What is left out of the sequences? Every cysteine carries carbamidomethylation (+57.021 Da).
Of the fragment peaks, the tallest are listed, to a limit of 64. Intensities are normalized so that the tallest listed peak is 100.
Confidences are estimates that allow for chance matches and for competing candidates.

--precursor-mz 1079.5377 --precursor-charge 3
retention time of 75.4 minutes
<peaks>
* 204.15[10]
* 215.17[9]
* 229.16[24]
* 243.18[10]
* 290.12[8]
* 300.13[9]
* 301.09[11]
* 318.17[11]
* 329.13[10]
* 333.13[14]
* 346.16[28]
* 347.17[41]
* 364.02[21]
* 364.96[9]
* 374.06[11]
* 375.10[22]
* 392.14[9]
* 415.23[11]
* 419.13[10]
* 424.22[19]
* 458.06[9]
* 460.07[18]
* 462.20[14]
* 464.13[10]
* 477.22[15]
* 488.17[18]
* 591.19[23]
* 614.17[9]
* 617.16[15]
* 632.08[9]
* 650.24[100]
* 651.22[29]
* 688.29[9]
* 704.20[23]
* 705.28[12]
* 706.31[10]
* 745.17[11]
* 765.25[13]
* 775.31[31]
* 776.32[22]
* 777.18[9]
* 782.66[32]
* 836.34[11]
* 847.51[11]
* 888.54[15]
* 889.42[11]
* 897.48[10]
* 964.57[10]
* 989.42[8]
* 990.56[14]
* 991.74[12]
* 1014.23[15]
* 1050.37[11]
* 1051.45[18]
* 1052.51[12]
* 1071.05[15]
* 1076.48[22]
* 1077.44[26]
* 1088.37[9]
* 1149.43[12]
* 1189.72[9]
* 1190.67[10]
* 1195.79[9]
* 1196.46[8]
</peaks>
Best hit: GNGYLEGDQYIVTWALGHLVTLADPEGYGK
Assignment confidence: 90%
Not ruled out: nothing close
Molecular formula: C148H218N36O46
Share of listed intensity explained: 33%
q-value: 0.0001
Protein: DNA topoisomerase 3 (topB, P96583)
Location: 27-56
Taxon: Bacillus subtilis
Order not shown by the fragments: G1-G3, L5-Y10, T13-L19, T21-L22, P25-E26, G27-Y28, G29-K30
Peak annotations: 204.15 y2+ +GK; 424.22 y4+ +GY; 650.24 y6+ +PE; 765.25 y7+ +D; 836.34 y8+ +A; 1050.37 y10+ +TL; 1149.43 y11+ +V; 964.57 y18++; 1014.23 y19++ +V; 1071.05 y20++ +I; 229.16 b3+ +GNG; 392.14 b4+ +Y; 375.10 b4-NH3+; 488.17 b5-NH3+; 617.16 b6-NH3+; 651.22 y6+ M+1

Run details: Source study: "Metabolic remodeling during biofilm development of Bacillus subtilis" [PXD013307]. The origin of the sample is Bacillus subtilis subsp. subtilis NCIB 3610 = ATCC 6051 = DSM 10. Digestion enzyme: trypsin. Fragmentation mode: HCD. Fragment m/z values are accurate only to about 0.5.